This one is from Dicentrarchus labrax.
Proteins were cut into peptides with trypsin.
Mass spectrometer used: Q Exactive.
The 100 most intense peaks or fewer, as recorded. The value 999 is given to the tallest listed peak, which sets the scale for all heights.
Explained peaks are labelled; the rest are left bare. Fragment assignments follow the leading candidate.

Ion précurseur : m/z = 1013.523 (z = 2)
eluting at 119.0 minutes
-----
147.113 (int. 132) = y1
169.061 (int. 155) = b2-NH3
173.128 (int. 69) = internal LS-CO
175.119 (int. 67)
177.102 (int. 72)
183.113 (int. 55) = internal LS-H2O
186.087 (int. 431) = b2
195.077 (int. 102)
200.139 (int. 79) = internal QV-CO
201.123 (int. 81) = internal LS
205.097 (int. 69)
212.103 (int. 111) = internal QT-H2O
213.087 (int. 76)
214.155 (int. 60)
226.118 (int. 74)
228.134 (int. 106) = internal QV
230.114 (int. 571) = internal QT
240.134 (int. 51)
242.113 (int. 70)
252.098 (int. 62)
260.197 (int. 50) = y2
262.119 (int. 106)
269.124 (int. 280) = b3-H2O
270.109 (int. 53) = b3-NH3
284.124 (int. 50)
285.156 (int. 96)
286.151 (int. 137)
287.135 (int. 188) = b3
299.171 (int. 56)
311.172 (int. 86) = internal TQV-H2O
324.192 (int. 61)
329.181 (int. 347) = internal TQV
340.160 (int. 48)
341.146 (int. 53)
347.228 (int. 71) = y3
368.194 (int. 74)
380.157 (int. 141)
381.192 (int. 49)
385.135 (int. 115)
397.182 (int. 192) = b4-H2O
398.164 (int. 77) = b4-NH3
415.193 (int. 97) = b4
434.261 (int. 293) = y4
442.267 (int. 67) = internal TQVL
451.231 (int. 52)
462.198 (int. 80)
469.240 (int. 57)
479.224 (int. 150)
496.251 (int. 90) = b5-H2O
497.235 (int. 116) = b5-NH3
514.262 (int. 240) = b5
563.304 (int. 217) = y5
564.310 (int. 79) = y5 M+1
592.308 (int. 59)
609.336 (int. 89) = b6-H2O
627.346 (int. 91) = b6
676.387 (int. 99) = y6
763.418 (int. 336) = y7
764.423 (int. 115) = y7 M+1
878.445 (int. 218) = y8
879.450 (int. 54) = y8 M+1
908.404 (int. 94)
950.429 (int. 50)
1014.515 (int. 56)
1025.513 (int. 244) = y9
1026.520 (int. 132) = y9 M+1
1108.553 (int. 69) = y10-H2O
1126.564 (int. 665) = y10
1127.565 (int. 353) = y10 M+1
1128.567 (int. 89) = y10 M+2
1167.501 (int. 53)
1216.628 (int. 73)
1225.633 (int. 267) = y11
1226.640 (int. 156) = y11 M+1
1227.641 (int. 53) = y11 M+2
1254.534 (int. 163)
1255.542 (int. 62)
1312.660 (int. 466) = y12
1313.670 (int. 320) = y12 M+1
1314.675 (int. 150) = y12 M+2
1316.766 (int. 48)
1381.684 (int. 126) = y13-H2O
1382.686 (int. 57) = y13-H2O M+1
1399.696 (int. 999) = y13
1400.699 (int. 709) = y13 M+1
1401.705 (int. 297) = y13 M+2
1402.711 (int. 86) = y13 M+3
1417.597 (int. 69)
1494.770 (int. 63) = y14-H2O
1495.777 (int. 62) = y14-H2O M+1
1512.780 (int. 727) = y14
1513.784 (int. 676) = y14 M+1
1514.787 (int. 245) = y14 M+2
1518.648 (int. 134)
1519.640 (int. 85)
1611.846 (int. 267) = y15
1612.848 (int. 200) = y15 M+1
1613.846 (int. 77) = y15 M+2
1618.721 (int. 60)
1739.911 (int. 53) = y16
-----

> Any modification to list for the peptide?
Modifications to report: none.

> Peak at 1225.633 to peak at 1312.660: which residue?
The spacing comes out at 87.027. That corresponds to serine (S), residue mass 87.032.

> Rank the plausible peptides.
GQTQVLSSVTFDSLESSIK
Reliability: very strong

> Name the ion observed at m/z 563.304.
The peak at m/z 563.304 is y5: the last 5 residues (ESSIK), charge 1+.

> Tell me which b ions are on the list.
b2, b3, b4, b5 and b6.

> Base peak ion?
m/z 1399.696 represents y13, namely the last 13 residues (SSVTFDSLESSIK), charge 1+.

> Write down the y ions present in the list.
y1, y2, y3, y4, y5, y6, y7, y8, y9, y10, y11, y12, y13, y14, y15 and y16.